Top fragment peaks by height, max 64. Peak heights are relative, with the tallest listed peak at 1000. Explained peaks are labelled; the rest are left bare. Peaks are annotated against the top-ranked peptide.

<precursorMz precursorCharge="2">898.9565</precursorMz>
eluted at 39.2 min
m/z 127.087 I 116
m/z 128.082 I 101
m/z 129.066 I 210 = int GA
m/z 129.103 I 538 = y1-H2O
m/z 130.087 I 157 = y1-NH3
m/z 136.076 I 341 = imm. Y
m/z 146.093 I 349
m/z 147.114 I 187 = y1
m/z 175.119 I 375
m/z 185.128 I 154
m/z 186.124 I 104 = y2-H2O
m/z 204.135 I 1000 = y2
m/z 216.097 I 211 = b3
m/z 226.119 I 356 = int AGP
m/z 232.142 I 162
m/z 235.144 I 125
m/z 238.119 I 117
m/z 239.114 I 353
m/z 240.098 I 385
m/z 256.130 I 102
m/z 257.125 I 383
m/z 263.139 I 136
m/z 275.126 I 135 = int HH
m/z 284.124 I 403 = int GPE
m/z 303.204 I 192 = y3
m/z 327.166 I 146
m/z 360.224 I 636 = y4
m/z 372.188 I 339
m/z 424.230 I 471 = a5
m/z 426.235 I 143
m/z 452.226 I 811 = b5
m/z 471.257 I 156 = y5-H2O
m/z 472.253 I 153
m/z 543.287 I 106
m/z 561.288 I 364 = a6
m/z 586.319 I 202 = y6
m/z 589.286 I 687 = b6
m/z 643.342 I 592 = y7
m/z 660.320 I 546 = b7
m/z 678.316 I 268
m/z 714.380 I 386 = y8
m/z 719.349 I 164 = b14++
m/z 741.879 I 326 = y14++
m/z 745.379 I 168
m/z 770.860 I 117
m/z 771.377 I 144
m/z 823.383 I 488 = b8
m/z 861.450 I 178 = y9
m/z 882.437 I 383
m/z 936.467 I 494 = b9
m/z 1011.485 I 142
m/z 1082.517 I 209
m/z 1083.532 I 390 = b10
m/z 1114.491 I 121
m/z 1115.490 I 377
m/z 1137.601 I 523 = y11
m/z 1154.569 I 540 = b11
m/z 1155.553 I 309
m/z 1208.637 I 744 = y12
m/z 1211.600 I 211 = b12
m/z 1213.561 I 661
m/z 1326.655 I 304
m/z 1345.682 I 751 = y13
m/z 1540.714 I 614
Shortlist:
1. SGAVHHAYLFAGPEGVGK | 99%
PTMs: none | Formula: C82H121N23O23 | Precursor error: -1.2 ppm | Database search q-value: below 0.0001 | Species: Myxococcus xanthus | Measured neutral mass: 1795.898 Da | Order taken from the database: S1-A3, P13-E14

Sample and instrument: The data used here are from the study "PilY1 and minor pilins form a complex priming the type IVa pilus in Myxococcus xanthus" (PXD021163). The sample was prepared from Myxococcus xanthus DK 1622. Sample details: strain: DK1622 derivative. The protease used was trypsin. Run on Q Exactive.